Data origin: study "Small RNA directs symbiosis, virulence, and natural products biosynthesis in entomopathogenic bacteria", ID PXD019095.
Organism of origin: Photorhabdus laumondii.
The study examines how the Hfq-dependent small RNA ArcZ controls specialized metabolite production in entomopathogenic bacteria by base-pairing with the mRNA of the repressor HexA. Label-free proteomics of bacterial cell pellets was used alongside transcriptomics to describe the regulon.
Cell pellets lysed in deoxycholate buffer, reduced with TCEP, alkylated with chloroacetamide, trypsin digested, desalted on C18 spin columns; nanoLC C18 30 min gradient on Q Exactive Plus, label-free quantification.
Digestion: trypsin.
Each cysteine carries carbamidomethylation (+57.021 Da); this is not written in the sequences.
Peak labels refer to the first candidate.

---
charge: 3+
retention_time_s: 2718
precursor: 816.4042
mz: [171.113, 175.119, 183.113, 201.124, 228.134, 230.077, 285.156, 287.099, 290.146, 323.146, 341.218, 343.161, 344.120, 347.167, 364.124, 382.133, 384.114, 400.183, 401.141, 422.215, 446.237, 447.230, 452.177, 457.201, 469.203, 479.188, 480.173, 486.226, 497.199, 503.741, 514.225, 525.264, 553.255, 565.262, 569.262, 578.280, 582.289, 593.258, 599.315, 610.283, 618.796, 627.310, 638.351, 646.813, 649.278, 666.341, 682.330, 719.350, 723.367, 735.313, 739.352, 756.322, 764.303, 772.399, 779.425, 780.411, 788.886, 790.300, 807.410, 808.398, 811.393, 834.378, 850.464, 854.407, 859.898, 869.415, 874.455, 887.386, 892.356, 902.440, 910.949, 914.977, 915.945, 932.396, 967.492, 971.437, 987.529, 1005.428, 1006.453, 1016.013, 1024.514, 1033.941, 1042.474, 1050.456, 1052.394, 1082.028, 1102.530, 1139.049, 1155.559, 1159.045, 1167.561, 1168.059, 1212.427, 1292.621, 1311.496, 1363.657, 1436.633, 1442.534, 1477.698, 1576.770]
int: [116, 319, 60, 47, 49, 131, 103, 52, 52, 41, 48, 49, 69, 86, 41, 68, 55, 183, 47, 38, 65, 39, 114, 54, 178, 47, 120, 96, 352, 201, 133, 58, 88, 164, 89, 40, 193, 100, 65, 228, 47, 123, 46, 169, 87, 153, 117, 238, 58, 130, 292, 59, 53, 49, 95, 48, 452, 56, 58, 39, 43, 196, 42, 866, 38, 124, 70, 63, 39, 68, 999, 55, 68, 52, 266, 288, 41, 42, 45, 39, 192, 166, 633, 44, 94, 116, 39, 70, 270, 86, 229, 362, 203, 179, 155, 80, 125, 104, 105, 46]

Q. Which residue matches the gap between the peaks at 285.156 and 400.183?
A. The gap is 115.027, which matches aspartate (D), residue mass 115.027.

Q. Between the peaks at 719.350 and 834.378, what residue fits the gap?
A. The gap equals 115.028 and corresponds to aspartate (D), which has a residue mass of 115.027.

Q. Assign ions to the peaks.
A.
  175.119 y1 +R
  290.146 y2 +D
  347.167 y3 +G
  446.237 y4 +V
  719.350 y6 +CI
  834.378 y7 +D
  971.437 y8 +H
  486.226 y8++
  1042.474 y9 +A
  578.280 y10++ +I
  1363.657 y12 +AH
  682.330 y12++
  1477.698 y13 +N
  739.352 y13++
  1576.770 y14 +V
  788.886 y14++
  854.407 y15++ +M
  910.949 y16++ +L
  967.492 y17++ +L
  1024.514 y18++ +N
  1082.028 y19++ +D
  1139.049 y20++ +N
  1167.561 y21++ +G
  171.113 b2 +IG
  285.156 b3 +N
  400.183 b4 +D
  514.225 b5 +N
  627.310 b6 +L
  807.410 b15++
  902.440 y16-NH3++
  1159.045 y21-NH3++
  497.199 b5-NH3
  610.283 b6-NH3
  723.367 b7-NH3
  599.315 a6
  228.134 int(NL)
  230.077 int(ND)
  287.099 int(GND)
  323.146 int(NAH)
  341.218 int(NLL)
  343.161 int(DNL)
  344.120 int(NDN)
  401.141 int(GNDN)
  422.215 int(VNAH)
  457.201 int(NDNL)
  1168.059 y21++ isotope

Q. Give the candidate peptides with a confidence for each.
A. IGNDNLLMVNAHIAHDCIVGDR (confidence 0.99)